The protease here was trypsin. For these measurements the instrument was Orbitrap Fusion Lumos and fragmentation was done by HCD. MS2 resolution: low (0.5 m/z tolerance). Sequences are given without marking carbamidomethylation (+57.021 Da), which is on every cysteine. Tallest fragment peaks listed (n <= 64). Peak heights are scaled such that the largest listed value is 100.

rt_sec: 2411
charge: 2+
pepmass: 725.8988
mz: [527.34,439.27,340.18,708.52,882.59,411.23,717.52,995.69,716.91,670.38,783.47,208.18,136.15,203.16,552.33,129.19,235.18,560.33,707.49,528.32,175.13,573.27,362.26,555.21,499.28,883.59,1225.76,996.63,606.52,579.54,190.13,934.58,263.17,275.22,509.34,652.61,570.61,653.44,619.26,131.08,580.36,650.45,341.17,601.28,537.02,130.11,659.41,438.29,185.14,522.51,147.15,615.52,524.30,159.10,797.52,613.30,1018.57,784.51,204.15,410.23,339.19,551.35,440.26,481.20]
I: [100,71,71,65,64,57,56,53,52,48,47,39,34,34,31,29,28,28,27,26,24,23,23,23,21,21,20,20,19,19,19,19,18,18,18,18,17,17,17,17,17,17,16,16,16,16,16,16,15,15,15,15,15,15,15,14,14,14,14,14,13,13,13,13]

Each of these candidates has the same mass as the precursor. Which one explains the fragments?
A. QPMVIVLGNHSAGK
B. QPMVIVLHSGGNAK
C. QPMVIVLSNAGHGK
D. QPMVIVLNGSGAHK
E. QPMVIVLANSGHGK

Candidate A.

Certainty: almost certain
Interpreted peaks: 129.19 [y1-H2O]; 147.15 [y1]; 204.15 [y2]; 208.18 [b2-H2O]; 275.22 [y3]; 339.19 [b3-H2O]; 340.18 [b3-NH3]; 362.26 [y4]; 438.29 [b4-H2O]; 439.27 [b4-NH3]; 440.26 [b4-NH3 M+1]; 499.28 [y5]; 551.35 [b5-H2O]; 552.33 [b5-NH3]; 613.30 [y6]; 650.45 [b6-H2O]; 670.38 [y7]; 716.91 [precursor-H2O 2+]; 783.47 [y8]; 784.51 [y8 M+1]; 882.59 [y9]; 883.59 [y9 M+1]; 934.58 [b9-H2O]; 995.69 [y10]; 996.63 [y10 M+1]; 1225.76 [y12]